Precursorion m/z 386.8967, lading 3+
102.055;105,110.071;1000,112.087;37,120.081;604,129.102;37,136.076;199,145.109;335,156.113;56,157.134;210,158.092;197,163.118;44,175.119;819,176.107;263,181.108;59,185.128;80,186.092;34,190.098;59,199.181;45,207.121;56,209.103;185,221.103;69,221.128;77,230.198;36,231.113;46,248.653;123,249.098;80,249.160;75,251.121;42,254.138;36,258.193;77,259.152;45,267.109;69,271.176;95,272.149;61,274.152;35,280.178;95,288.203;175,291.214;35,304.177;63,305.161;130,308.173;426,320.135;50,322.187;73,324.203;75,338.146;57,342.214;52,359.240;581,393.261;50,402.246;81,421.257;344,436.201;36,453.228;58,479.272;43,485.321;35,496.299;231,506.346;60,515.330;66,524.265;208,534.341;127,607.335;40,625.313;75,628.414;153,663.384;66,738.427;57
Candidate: [+144.1021]-YLLEHAIR
Posterior probability: 99%
Chemical formula: C51[13C]3H87N14[15N]O13
Explained intensity: 69%
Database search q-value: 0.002
Termini: one end was not made by the enzyme
Peak annotations: 175.119 y1, 288.203 y2, 359.240 y3, 496.299 y4, 248.653 y4^2, 738.427 y6, 308.173 b1, 421.257 b2, 534.341 b3, 663.384 b4, 158.092 y1-NH3, 271.176 y2-NH3, 342.214 y3-NH3, 479.272 y4-NH3, 607.335 y5-H2O, 280.178 a1, 393.261 a2, 506.346 a3, 157.134 internal AI-CO, 181.108 internal HA-CO, 185.128 internal AI, 209.103 internal HA, 249.098 internal EH-H2O, 267.109 internal EH, 320.135 internal EHA-H2O, 322.187 internal HAI, 338.146 internal EHA, 102.055 imm. E, 110.071 imm. H, 112.087 imm. R-NH3, 136.076 imm. Y, 145.109 tag ion

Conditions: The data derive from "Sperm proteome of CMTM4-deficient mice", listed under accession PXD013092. Species: Mus musculus. The sample: material: sperm; itraq mix: Cmtm4 knockout and wild type. Enzyme: trypsin. The instrument in this experiment was Q Exactive.